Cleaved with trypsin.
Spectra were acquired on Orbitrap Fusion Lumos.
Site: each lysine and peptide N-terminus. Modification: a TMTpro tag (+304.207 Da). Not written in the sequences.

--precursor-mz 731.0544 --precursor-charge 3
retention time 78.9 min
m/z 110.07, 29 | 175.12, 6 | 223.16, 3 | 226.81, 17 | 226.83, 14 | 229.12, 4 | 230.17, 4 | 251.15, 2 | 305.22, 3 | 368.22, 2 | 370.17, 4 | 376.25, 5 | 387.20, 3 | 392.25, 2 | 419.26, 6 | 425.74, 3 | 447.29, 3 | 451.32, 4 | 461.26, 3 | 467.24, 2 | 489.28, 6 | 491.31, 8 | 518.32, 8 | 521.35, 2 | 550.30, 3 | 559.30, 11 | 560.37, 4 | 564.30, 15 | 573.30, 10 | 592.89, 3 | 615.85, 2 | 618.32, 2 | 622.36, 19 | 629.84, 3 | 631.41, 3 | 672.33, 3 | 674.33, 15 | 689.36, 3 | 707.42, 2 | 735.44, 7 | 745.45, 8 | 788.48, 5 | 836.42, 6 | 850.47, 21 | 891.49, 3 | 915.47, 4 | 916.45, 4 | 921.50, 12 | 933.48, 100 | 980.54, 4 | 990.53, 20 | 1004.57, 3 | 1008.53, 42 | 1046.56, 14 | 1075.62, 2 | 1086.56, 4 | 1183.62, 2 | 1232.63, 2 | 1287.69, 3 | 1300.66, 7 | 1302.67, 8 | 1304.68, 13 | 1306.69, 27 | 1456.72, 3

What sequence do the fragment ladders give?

The 3+ precursor at m/z 731.0544 corresponds to a neutral mass of 2190.141 Da.

y ladder from the C-terminus, baseline water + proton = 19.018:
y1 175.12: +156.10 = R
y 489.28: +314.16 = a gap, not read here
y 618.32: +129.04 = perhaps E
y 689.36: +71.04 = A
y 836.42: +147.06 = F
y 933.48: +97.06 = P
y 1046.56: +113.08 = L/I
y 1183.62: +137.06 = H
y 1456.72: +273.10 = a gap (could be S + W, in either order)
Spacing between the final y ion and MH+: 734.43 = a gap, not read here

Start at 1.007 (a proton) and follow the b series from the N-terminus:
b1 392.25: +391.24 = S with the terminal +304.21
b2 491.31: +99.06 = V
b3 622.36: +131.05 = M
b4 735.44: +113.08 = L/I
b5 850.47: +115.03 = D
b6 921.50: +71.03 = A
b7 1008.53: +87.03 = S

The steps fix SVMLDASHLPFA{129.04}{314.16}R, where a mass stands for residues that they leave open. Leu and Ile weigh the same, so both are written L.

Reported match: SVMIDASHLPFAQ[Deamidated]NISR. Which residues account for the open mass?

- Q[Deamidated]: calculated 129.043, observed 129.04
- NIS: calculated 314.159, observed 314.16
Calculated mass 2190.143 Da; observed 2190.141 Da.

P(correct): 0.95
Identified fragments: y1 = 175.12, y4 = 489.28, y5 = 618.32, y6 = 689.36, y7 = 836.42, y8 = 933.48, y8++ = 467.24, y9 = 1046.56, y10 = 1183.62, y13 = 1456.72, b1 = 392.25, b2 = 491.31, b3 = 622.36, b4 = 735.44, b5 = 850.47, b6 = 921.50, b7 = 1008.53, b8++ = 573.30, b9++ = 629.84, y6-NH3 = 672.33, y8-H2O = 915.47, y8-NH3 = 916.45, b7-H2O = 990.53, b8-H2O++ = 564.30, a7 = 980.54, int. HL-CO = 223.16, int. ID = 229.12, int. HL = 251.15, imm. H = 110.07, whole tag = 305.22